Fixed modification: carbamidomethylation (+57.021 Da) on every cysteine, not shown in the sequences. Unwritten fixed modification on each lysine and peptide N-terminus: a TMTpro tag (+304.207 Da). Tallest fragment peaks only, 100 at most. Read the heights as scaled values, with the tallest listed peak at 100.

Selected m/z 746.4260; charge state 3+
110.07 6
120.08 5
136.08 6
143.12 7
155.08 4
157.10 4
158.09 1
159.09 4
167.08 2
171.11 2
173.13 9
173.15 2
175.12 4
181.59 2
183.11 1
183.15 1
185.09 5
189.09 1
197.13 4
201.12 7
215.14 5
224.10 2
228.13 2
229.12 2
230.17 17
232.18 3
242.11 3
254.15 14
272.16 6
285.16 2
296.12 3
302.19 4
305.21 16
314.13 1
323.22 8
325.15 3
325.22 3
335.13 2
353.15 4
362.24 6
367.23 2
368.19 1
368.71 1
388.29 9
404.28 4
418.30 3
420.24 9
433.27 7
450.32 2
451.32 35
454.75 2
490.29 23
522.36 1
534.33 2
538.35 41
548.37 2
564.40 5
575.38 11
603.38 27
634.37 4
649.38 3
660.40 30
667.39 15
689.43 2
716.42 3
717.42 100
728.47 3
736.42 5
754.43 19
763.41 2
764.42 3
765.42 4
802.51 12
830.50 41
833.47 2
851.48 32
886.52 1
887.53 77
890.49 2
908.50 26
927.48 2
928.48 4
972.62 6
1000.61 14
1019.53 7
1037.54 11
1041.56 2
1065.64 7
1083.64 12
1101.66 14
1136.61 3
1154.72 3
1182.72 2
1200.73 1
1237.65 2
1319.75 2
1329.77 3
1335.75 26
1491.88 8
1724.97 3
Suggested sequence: GAGIGGLGITVEGPSESK
Estimated confidence: confident, 99%
Runners-up: none
PTMs: only the fixed ones
Chemical formula: C85[13C]14H167N21[15N]4O32
Monoisotopic mass: 2236.2560 Da
Explained intensity: 78%
Bonds covered: 17 of 17
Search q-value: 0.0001
From protein: Filamin-B (Flnb, Q80X90)
Species: Mus musculus
Order not shown by the fragments: none
Fragment ions: 143.12 (int. GI-CO), 155.08 (int. GP), 157.10 (int. PS-CO), 167.08 (int. PS-H2O), 171.11 (int. GI), 173.13 (int. TV-CO), 183.11 (int. TV-H2O), 185.09 (int. PS), 197.13 (int. IT-H2O), 201.12 (int. TV), 215.14 (int. IT), 224.10 (int. GPS-H2O), 228.13 (int. GIG), 229.12 (int. VE), 242.11 (int. GPS), 254.15 (int. GIT-H2O), 272.16 (int. GIT), 285.16 (int. GIGG), 296.12 (int. PSE-H2O), 305.21 (cleaved tag), 314.13 (int. PSE), 362.24 (b1), 368.71 (y4-H2O^2), 433.27 (b2), 451.32 (y1), 454.75 (y6^2), 490.29 (b3), 538.35 (y2), 575.38 (a4), 603.38 (b4), 649.38 (y3-H2O), 660.40 (b5), 667.39 (y3), 689.43 (a6), 717.42 (b6), 736.42 (y4-H2O), 754.43 (y4), 802.51 (a7), 830.50 (b7), 833.47 (y5-H2O), 851.48 (y5), 887.53 (b8), 890.49 (y6-H2O), 908.50 (y6), 972.62 (a9), 1000.61 (b9), 1019.53 (y7-H2O), 1037.54 (y7), 1083.64 (b10-H2O), 1101.66 (b10), 1136.61 (y8), 1182.72 (b11-H2O), 1200.73 (b11), 1237.65 (y9), 1329.77 (b12)

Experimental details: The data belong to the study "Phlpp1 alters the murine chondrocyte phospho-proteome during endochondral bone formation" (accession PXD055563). The sample material stems from Mus musculus. Conditions of this sample: material: chondrocytes; extract: total protein (unenriched); fraction: 07. Enzyme: trypsin. The instrument in this experiment was Orbitrap Fusion Lumos.